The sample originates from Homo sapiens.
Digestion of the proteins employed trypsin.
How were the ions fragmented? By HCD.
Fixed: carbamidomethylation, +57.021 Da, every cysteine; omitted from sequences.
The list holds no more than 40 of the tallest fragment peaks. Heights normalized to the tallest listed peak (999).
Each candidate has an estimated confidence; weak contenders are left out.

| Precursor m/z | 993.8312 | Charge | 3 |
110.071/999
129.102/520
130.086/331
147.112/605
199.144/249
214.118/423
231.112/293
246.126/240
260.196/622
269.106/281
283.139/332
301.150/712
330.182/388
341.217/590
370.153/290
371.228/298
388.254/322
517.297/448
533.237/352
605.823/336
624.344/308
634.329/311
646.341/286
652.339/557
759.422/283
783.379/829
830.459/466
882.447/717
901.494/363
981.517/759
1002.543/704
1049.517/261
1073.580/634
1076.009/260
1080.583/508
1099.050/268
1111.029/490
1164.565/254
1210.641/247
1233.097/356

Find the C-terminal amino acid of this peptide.
Lysine, i.e. K.

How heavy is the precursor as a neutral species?
The m/z less the proton mass (1.00728), all multiplied by 3, is 2978.472 Da.

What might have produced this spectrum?
VNSLTHMVVVVDESSGDHATAALEEQLK 0.99

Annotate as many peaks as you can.
immonium H: 110.071
y1-H2O: 129.102
y1-NH3: 130.086
y1: 147.112
int VV: 199.144
b2: 214.118
y2: 260.196
int HM: 269.106
b3-H2O: 283.139
b3: 301.150
int MVV: 330.182
int THM: 370.153
y3-NH3: 371.228
y3: 388.254
y4: 517.297
y11++: 605.823
a6: 624.344
b6-H2O: 634.329
y5: 646.341
b6: 652.339
y6: 759.422
b7: 783.379
y7: 830.459
b8: 882.447
y8: 901.494
b9: 981.517
y9: 1002.543
y20++: 1049.517
y10: 1073.580
b10: 1080.583
y21++: 1099.050
b22++: 1111.029
y22++: 1164.565
y11: 1210.641
y23++: 1233.097